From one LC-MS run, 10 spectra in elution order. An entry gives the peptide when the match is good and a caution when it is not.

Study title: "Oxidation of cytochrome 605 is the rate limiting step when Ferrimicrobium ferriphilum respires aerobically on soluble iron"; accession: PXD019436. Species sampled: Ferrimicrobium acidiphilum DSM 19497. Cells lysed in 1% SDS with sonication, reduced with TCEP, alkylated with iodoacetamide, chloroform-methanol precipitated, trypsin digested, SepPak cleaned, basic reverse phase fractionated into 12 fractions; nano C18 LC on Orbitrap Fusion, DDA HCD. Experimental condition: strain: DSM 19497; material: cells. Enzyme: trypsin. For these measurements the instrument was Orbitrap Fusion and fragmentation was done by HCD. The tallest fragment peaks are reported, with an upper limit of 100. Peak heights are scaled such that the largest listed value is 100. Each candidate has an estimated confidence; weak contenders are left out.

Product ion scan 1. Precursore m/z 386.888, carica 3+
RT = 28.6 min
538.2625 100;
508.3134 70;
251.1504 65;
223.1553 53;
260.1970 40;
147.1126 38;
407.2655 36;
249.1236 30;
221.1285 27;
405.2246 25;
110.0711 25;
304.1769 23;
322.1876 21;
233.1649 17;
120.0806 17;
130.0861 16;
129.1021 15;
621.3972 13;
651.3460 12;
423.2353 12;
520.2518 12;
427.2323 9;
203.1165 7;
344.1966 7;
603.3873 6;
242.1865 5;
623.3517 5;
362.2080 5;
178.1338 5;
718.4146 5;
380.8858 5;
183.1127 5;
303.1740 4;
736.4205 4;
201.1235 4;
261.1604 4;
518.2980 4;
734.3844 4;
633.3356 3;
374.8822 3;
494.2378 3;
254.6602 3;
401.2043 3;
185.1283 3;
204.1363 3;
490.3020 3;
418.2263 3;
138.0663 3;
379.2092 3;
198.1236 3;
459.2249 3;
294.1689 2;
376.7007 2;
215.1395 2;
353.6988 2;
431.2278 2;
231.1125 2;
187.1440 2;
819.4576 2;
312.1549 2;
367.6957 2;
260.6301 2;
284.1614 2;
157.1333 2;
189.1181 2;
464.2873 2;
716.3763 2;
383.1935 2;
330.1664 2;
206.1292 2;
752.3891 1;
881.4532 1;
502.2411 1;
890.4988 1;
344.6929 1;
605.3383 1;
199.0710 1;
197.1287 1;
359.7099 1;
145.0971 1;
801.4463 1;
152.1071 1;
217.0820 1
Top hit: HIATDLTFIK
ID confidence: secure, 99%
Assignments:
538.2625	b5
508.3134	y4
251.1504	b2
223.1553	a2
260.1970	y2
147.1126	y1
407.2655	y3
249.1236	internal TF
221.1285	internal TF-CO
405.2246	b4-H2O
110.0711	immonium H
304.1769	b3-H2O
322.1876	b3
233.1649	internal FI-CO
120.0806	immonium F
130.0861	y1-NH3
129.1021	y1-H2O
621.3972	y5
651.3460	b6
423.2353	b4
520.2518	b5-H2O
203.1165	b4-H2O 2+
344.1966	internal LTF-H2O
603.3873	y5-H2O
242.1865	y2-H2O
623.3517	a6
362.2080	internal LTF
718.4146	y6-H2O
380.8858	p-H2O 3+
736.4205	y6
261.1604	internal FI
734.3844	b7-H2O
633.3356	b6-H2O
254.6602	y4 2+
401.2043	internal IATD
185.1283	internal IA
204.1363	y3 2+
490.3020	y4-H2O
376.7007	b7 2+
215.1395	internal LT
231.1125	internal TF-H2O
187.1440	internal LT-CO
819.4576	y7-H2O
312.1549	internal TDL-H2O
367.6957	b7-H2O 2+
260.6301	b5-H2O 2+
157.1333	internal IA-CO
330.1664	internal TDL
752.3891	b7
881.4532	b8-H2O
890.4988	y8-H2O
199.0710	internal TD-H2O
197.1287	internal LT-H2O
359.7099	y6-H2O 2+
217.0820	internal TD

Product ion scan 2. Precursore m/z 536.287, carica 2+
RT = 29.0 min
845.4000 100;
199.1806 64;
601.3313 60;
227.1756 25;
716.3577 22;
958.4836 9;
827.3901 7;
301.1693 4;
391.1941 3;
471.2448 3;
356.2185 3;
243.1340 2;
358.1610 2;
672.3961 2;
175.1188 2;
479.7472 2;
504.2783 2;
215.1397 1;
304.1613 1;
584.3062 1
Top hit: LIEDPLSER
ID confidence: secure, 99%
Assignments:
845.4000	y7
199.1806	a2
601.3313	y5
227.1756	b2
716.3577	y6
958.4836	y8
827.3901	y7-H2O
301.1693	y5 2+
391.1941	y3
471.2448	b4
356.2185	b3
243.1340	internal IE
358.1610	internal IED
175.1188	y1
479.7472	y8 2+
504.2783	y4
215.1397	internal IE-CO
304.1613	y2
584.3062	y5-NH3

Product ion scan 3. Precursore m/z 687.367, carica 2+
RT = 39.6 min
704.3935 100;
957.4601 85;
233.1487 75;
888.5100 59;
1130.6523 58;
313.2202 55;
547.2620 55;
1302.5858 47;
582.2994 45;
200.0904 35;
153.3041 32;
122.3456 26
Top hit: DQLEAITSVLER
ID confidence: probable, 90%
Assignments:
704.3935	y6
888.5100	y8
1130.6523	y10

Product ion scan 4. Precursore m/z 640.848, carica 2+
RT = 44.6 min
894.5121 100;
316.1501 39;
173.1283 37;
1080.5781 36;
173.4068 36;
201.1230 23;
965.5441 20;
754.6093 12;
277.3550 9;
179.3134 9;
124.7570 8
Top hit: SLDAPLSGFVFK
ID confidence: probable, 90%
Assignments:
894.5121	y8
316.1501	b3
173.1283	a2
1080.5781	y10
201.1230	b2
965.5441	y9

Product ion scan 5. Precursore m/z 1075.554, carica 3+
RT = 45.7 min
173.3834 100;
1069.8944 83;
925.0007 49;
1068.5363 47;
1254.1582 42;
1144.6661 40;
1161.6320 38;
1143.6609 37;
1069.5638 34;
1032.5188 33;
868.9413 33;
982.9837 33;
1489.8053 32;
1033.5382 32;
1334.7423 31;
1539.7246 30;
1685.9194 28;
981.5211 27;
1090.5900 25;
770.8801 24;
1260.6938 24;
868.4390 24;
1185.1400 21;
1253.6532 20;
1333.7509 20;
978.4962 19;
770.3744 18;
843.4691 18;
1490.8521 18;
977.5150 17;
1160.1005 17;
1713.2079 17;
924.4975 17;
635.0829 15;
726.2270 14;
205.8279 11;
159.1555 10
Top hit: EQNSFLHGITFAGHPVSAAVALANLDIFER
ID confidence: probable, 90%
Assignments:
1069.8944	p-NH3 3+
1254.1582	y24 2+ isotope
1161.6320	y10
1069.5638	p-H2O 3+
1032.5188	b20 2+
868.9413	b16 2+ isotope
982.9837	b19 2+
1489.8053	y14
1539.7246	b14
1685.9194	y16
1090.5900	y9
770.8801	b14 2+ isotope
1260.6938	y11
868.4390	b16 2+
1185.1400	y23 2+
1253.6532	y24 2+
770.3744	b14 2+
843.4691	y16 2+
977.5150	y8
1160.1005	b23 2+

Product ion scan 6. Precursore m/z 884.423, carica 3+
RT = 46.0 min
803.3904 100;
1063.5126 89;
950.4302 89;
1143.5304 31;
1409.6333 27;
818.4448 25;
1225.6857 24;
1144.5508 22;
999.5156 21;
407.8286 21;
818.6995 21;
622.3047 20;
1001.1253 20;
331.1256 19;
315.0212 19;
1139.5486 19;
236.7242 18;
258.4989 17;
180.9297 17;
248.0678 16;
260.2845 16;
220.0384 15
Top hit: VTVEQASIADEVC[Carbamidomethyl]SVLM[Oxidation]GDDVELR
ID confidence: uncertain, 60%
Assignments:
803.3904	y7
1063.5126	y9
950.4302	y8
1143.5304	b11
1409.6333	y12
1144.5508	y10-H2O
999.5156	y9-CH4SO
248.0678	internal C[Carbamidomethyl]S

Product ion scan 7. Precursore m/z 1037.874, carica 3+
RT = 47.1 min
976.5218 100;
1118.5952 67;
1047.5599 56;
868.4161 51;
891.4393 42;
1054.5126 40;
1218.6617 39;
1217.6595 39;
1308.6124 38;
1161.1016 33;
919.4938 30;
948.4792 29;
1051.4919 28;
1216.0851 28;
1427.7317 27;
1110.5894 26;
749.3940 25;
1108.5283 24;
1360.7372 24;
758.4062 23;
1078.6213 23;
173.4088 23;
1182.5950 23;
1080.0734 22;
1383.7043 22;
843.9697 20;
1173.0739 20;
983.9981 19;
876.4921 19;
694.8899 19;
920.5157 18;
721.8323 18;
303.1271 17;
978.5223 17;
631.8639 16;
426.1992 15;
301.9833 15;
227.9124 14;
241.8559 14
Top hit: LGVAPQVC[Carbamidomethyl]AGHSLGEYAALVAAGGLAFDAGLR
ID confidence: probable, 90%
Assignments:
976.5218	y10
1118.5952	y12
1047.5599	y11
891.4393	b18 2+
1218.6617	y13 isotope
1217.6595	y13
919.4938	y9
749.3940	y7
1080.0734	y22 2+

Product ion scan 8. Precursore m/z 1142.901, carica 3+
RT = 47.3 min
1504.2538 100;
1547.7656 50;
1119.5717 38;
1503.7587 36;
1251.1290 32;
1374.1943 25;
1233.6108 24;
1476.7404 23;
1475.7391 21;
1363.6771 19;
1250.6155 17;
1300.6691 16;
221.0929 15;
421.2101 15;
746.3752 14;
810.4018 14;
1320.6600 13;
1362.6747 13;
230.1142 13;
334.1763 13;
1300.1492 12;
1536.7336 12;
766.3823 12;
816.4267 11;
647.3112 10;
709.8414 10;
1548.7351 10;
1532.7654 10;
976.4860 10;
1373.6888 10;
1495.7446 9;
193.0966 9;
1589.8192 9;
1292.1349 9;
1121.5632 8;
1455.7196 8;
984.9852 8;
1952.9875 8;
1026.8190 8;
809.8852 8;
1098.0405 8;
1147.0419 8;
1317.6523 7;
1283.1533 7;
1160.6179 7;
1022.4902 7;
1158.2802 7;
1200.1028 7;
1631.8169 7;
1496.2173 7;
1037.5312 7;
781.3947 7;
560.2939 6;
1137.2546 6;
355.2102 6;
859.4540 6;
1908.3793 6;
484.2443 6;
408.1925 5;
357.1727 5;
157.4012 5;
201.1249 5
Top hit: GYLSPYFVTNPDRQEAILENPYIVYYSSK
ID confidence: secure, 99%
Assignments:
1504.2538	y25 2+ isotope
1119.5717	y9
1503.7587	y25 2+
1374.1943	y23 2+ isotope
1233.6108	y10
1476.7404	y12 isotope
1475.7391	y12
1363.6771	y11 isotope
1250.6155	y21 2+
221.0929	b2
421.2101	b4
746.3752	y6
1362.6747	y11
334.1763	b3
1300.1492	y22 2+
647.3112	y5
976.4860	b17 2+
1373.6888	y23 2+
193.0966	a2
1200.1028	y20 2+
1631.8169	b28-H2O 2+
560.2939	y9 2+
859.4540	y7
484.2443	y4
408.1925	internal PYF

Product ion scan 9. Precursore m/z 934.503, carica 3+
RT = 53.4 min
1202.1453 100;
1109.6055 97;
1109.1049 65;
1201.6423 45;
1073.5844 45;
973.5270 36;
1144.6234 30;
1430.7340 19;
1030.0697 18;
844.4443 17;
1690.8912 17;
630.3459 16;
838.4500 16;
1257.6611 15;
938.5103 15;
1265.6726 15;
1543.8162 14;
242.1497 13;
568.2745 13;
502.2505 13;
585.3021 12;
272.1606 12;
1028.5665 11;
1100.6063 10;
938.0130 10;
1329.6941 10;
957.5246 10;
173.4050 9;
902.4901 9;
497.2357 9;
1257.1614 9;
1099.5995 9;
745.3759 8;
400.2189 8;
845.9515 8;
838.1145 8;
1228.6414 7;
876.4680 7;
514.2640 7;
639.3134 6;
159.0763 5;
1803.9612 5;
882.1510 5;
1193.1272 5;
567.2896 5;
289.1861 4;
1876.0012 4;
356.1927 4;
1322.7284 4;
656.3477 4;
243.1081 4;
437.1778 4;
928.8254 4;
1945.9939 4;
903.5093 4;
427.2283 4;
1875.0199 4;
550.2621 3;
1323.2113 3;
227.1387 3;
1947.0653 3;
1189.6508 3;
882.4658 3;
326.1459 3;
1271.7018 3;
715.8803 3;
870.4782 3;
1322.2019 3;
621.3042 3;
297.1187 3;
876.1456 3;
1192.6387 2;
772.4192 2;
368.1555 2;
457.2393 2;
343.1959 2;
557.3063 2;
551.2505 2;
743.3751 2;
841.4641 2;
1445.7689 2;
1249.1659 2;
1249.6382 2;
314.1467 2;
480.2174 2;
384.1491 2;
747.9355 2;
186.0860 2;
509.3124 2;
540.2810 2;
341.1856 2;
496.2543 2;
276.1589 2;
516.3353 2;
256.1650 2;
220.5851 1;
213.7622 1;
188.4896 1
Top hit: SALQNAASIAALFLTTEAAIVDKPEEK
ID confidence: secure, 99%
Assignments:
1202.1453	y23 2+ isotope
1109.6055	y21 2+ isotope
1109.1049	y21 2+
1201.6423	y23 2+
1073.5844	y20 2+
973.5270	y18 2+
1144.6234	y22 2+
1430.7340	y13
1030.0697	y19 2+
844.4443	y7
1690.8912	y15
630.3459	y5
838.4500	b9-H2O
1257.6611	y24-NH3 2+ isotope
938.5103	y17 2+ isotope
1265.6726	y24 2+
1543.8162	y14
242.1497	internal LQ
568.2745	b6-NH3
502.2505	y4
585.3021	b6
272.1606	b3
1028.5665	y9
1100.6063	y21-NH3 2+
938.0130	y17 2+
1329.6941	y12
957.5246	y8
902.4901	y16 2+
497.2357	b5-NH3
1257.1614	y24-NH3 2+
1099.5995	y10
745.3759	y6
400.2189	b4
845.9515	y15 2+
1228.6414	y11
514.2640	b5
639.3134	b7-NH3
159.0763	b2
1803.9612	y16
1193.1272	y23-NH3 2+
567.2896	b6-H2O
356.1927	internal LQN
656.3477	b7
243.1081	internal QN
928.8254	p-NH3 3+
427.2283	internal ALQN
1875.0199	y17
715.8803	y13 2+
1322.2019	y25 2+
1192.6387	y23-H2O 2+
772.4192	y14 2+
343.1959	internal VDK
557.3063	a6
743.3751	b8
314.1467	internal QNA
186.0860	internal NA
496.2543	b5-H2O
276.1589	y2
256.1650	internal IAA

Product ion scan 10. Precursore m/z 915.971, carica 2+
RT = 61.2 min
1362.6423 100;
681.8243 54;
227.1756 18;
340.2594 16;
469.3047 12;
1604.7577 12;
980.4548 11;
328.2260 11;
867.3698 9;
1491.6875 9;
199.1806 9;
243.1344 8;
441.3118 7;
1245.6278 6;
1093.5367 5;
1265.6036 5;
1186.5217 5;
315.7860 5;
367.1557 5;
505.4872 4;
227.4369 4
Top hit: LILEPGDLLDEVSMMR
ID confidence: probable, 90%
Assignments:
1362.6423	y12
681.8243	y12 2+
227.1756	b2
340.2594	b3
469.3047	b4
1604.7577	y14
980.4548	y8
867.3698	y7
1491.6875	y13
199.1806	a2
243.1344	internal LE
1093.5367	y9